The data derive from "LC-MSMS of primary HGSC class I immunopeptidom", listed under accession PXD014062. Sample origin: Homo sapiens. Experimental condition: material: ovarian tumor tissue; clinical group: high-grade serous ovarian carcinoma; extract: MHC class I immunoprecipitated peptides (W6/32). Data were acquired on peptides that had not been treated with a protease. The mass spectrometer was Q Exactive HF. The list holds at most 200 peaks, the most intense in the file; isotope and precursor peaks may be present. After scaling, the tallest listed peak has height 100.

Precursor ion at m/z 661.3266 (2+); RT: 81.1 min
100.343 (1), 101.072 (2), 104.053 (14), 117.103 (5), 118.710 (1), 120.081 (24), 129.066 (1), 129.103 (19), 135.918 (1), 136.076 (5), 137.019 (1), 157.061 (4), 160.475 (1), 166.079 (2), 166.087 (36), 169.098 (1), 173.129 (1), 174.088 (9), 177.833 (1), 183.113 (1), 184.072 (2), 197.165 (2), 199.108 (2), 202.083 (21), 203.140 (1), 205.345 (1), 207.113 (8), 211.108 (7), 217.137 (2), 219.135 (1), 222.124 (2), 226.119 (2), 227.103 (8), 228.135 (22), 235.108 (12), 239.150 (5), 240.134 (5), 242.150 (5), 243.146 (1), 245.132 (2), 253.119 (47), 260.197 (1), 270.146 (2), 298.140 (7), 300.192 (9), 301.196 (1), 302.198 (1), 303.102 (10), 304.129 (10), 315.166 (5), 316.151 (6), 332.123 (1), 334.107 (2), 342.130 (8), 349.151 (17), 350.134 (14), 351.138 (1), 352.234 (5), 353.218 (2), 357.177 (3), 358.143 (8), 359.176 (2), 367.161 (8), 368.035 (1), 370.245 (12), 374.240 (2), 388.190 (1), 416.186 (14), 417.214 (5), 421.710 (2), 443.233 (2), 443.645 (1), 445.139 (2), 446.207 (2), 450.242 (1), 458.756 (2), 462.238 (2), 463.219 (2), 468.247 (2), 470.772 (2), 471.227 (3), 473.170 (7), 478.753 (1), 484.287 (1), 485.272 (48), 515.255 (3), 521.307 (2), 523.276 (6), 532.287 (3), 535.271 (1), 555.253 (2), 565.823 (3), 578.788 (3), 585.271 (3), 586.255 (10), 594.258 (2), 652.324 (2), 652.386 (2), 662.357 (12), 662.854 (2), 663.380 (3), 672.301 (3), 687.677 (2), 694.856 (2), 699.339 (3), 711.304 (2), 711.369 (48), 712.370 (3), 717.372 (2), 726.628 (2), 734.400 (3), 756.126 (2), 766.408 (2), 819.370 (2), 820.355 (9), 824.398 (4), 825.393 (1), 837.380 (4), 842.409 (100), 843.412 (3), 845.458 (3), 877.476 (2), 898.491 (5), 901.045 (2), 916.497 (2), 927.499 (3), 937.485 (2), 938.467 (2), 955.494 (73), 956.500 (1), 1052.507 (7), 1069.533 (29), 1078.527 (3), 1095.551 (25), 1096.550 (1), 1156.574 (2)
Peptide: KQIDPEMLNSF (high, 99%)
Chemical formula: C58H92N14O19S
Bond coverage: 7 of 10
Species: Homo sapiens
Measured neutral mass: 1320.639 Da
Order not shown by the fragments: K1-I3, P5-E6
Fragment assignments:
101.072: immonium Q
104.053: immonium M
120.081: immonium F
166.087: y1
174.088: NS-28 internal
184.072: NS-18 internal
199.108: PE-28 internal
202.083: NS internal
217.137: ML-28 internal
227.103: PE internal
235.108: y2-18
239.150: b2-18
240.134: b2-17
242.150: QI internal
245.132: ML internal
253.119: y2
342.130: DPE internal
349.151: y3-18
350.134: y3-17
351.138: y3-17 M+1
352.234: b3-18
353.218: b3-17
357.177: QID internal
358.143: PEM internal
359.176: MLN internal
367.161: y3
370.245: b3
421.710: b7^2
462.238: y4-18
463.219: y4-17
468.247: b4-17
471.227: PEML internal
473.170: DPEM internal
485.272: b4
535.271: b9^2
578.788: b10^2
585.271: PEMLN internal
594.258: y5-17
652.324: prec-18^2
672.301: PEMLNS internal
711.369: b6
712.370: b6 M+1
819.370: y7-18
820.355: y7-17
824.398: b7-18
837.380: y7
842.409: b7
843.412: b7 M+1
927.499: a8
937.485: b8-18
938.467: b8-17
955.494: b8
956.500: b8 M+1
1052.507: b9-17
1069.533: b9
1156.574: b10
Further peaks fit a co-eluting peptide: VQSMDVAAFNKI, charge 2, m/z 661.84; its peaks: b2 228.135, y2 260.197, b3 315.166, y3 374.240, b4 446.207, y4 521.307, y6 663.380, y8 877.476, y10 1095.551